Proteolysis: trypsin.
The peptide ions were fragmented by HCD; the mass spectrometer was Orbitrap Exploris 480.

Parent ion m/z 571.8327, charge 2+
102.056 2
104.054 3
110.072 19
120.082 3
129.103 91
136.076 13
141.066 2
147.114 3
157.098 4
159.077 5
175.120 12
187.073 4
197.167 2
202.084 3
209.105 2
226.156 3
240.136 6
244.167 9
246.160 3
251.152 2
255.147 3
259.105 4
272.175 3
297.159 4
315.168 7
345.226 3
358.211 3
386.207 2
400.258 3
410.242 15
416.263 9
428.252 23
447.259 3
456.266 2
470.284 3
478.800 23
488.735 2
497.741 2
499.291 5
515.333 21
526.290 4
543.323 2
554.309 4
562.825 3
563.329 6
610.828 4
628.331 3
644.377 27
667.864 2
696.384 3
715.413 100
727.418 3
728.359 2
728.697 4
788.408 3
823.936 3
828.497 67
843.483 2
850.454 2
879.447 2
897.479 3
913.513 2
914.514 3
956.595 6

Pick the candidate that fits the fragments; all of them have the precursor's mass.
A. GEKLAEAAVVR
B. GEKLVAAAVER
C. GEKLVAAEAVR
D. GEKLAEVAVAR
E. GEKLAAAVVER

Candidate D.

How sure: 0.99
Fragment assignments: 715.413 y7+, 828.497 y8+, 644.377 y6+, 478.800 y9++, 428.252 b4+, 515.333 y5+, 410.242 b4-H2O+, 175.120 y1+, 416.263 y4+, 315.168 b3+, 956.595 y9+, 499.291 b5+, 159.077 a2+, 187.073 b2+, 297.159 b3-H2O+, 562.825 p-H2O++, 246.160 y2+, 470.284 y9-NH3++, 345.226 y3+, 400.258 a4+, 358.211 y7++, 628.331 b6+, 102.056 imm(E), 543.323 y10++